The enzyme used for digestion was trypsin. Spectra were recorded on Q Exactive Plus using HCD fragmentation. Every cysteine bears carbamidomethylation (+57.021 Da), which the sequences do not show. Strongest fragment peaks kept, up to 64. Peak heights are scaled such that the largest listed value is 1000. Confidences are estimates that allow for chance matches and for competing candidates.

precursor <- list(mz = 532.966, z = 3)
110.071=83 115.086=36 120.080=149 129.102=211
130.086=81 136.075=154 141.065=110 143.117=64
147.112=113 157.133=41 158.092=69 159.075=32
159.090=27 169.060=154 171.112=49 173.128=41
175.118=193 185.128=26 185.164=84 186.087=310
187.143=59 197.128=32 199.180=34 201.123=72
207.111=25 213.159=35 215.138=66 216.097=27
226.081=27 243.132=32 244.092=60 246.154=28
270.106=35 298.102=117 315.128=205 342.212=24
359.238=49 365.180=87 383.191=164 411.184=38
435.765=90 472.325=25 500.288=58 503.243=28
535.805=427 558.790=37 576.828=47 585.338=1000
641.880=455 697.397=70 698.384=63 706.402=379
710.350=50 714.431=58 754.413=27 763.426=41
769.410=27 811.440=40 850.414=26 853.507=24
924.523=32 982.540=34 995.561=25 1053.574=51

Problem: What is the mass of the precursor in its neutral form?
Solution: 1595.876 Da = 3 × (m/z − 1.00728).

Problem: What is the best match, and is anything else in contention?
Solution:
1) ANEIVAERGNAILAR (confidence 0.99)

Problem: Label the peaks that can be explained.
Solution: 175.118 (y1); 246.154 (y2); 359.238 (y3); 472.325 (y4); 435.765 (y8 2+); 500.288 (y9 2+); 535.805 (y10 2+); 585.338 (y11 2+); 641.880 (y12 2+); 706.402 (y13 2+); 763.426 (y14 2+); 186.087 (b2); 315.128 (b3); 342.212 (y3-NH3); 697.397 (y7-NH3); 982.540 (y9-NH3); 1053.574 (y10-NH3); 576.828 (y11-NH3 2+); 754.413 (y14-H2O 2+); 169.060 (b2-NH3); 298.102 (b3-NH3); 411.184 (b4-NH3); 158.092 (a2); 143.117 (int(VA-CO)); 157.133 (int(AI-CO)); 171.112 (int(VA)); 185.128 (int(AI)); 185.164 (int(IV-CO)); 213.159 (int(IV)); 215.138 (int(EI-CO)); 216.097 (int(NE-CO)); 226.081 (int(NE-H2O)); 243.132 (int(EI)); 244.092 (int(NE))

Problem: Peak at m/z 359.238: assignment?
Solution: mz=359.238; ion=y3; description=the last 3 residues (LAR), charge 1+

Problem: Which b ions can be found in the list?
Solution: b2 and b3.

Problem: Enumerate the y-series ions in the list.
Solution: y1, y2, y3, y4, y8, y9, y10, y11, y12, y13 and y14.

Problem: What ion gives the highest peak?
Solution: The ion observed at m/z 585.338 is y11 2+. It represents the last 11 residues (VAERGNAILAR), charge 2+.